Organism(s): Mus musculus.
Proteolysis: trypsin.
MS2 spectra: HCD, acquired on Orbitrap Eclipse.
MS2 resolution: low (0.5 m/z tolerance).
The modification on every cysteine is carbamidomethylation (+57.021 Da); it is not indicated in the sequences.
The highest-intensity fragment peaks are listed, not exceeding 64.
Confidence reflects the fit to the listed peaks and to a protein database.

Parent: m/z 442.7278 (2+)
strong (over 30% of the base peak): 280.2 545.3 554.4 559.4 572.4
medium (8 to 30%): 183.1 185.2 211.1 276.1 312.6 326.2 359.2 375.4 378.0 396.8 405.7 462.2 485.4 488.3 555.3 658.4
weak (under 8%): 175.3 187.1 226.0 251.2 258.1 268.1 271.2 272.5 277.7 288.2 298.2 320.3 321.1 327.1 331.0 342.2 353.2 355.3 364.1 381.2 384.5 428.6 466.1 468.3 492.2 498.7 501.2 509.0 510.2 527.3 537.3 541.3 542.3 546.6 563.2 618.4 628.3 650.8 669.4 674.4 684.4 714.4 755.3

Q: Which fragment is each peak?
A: 183.1 [a2], 211.1 [b2], 258.1 [y2-H2O], 276.1 [y2], 280.2 [y5²⁺], 298.2 [a3], 326.2 [b3], 375.4 [y3], 462.2 [y4], 492.2 [b5-H2O], 510.2 [b5], 541.3 [y5-H2O], 559.4 [y5], 674.4 [y6]

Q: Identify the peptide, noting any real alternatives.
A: [-17.0265]-QVDPSVTR (secure)

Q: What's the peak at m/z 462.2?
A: m/z 462.2 represents y4, namely the last 4 residues (SVTR), charge 1+.